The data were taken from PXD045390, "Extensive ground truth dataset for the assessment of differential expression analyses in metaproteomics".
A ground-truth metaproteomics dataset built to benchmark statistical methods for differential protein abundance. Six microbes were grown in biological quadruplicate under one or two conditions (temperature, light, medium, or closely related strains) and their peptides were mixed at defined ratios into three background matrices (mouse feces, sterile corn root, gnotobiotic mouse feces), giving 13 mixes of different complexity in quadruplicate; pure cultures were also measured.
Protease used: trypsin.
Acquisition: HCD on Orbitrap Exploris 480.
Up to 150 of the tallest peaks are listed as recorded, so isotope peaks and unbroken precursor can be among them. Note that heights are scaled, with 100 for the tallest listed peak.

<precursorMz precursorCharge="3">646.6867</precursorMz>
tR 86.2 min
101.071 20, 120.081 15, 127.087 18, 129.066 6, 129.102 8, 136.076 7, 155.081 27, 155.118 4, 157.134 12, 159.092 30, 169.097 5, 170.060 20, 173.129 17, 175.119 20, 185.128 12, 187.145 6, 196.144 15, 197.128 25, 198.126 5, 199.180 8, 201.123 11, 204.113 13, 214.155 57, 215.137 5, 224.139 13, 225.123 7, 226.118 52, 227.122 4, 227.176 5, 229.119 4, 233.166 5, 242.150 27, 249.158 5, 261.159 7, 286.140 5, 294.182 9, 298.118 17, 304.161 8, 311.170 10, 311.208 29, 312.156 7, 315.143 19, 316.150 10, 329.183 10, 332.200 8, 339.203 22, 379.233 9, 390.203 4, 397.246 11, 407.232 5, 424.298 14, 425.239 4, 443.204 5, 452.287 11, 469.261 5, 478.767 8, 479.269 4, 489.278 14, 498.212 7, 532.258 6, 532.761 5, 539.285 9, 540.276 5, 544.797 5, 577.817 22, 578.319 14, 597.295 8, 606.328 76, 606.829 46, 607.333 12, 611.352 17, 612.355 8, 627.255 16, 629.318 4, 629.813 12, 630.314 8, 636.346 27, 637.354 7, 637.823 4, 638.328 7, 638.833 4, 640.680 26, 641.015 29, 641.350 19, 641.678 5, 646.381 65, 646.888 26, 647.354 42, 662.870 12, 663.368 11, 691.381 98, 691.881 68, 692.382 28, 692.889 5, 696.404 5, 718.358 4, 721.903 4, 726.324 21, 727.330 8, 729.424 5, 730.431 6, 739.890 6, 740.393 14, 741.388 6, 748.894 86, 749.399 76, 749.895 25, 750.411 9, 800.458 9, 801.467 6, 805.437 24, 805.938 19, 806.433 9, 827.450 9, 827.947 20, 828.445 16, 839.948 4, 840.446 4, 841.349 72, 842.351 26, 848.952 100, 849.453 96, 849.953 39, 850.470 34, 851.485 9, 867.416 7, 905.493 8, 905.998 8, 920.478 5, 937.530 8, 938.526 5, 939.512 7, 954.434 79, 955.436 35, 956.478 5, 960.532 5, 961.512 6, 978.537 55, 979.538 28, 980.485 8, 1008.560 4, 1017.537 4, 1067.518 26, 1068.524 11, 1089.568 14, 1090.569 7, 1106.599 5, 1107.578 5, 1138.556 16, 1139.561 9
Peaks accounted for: a1 101.07, y1 175.12, a2 214.16, b2-H2O 224.14, b2-NH3 225.12, b2 242.15, IDG internal 286.14, b3-H2O 311.17, b3-NH3 312.16, SID internal 316.15, b3 329.18, b4-NH3 425.24, y9(2+) 478.77, y9(2+) 13C 479.27, b5-H2O 539.29, y11(2+) 577.82, y11(2+) 13C 578.32, y12(2+) 606.33, y12(2+) 13C 606.83, y12(2+) 13C2 607.33, prec-H2O(3+) 640.68, prec-H2O(3+) 13C 641.02, prec-H2O(3+) 13C2 641.35, y13(2+) 662.87, y13(2+) 13C 663.37, y14(2+) 691.38, y14(2+) 13C 691.88, y14(2+) 13C2 692.38, y14(2+) 13C3 692.89, y7 730.43, y15-H2O(2+) 739.89, y15(2+) 748.89, y15(2+) 13C 749.40, y15(2+) 13C2 749.90, y16(2+) 805.44, y16(2+) 13C 805.94, y16(2+) 13C2 806.43, y17-H2O(2+) 839.95, y17-H2O(2+) 13C 840.45, y17(2+) 848.95, y17(2+) 13C 849.45, y17(2+) 13C2 849.95, y18(2+) 905.49, y18(2+) 13C 906.00
Best match: QLSIDGLGPTPELGTAGRR
Estimated confidence: very strong, 99%
Mods: none; Chemical formula: C82H140N26O28; Monoisotopic mass: 1937.0330 Da; Bonds covered: 11 of 18; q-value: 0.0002; Measured neutral mass: 1937.038 Da
Probable co-eluting peptide: GPALLDVEC[Carbamidomethyl]YR [z=2] - b2 155.08, b3 226.12, b4 339.20, b5 452.29, y3 498.21, y4 627.26, y5 726.32, y6 841.35, y7 954.43, y8 1067.52, y9 1138.56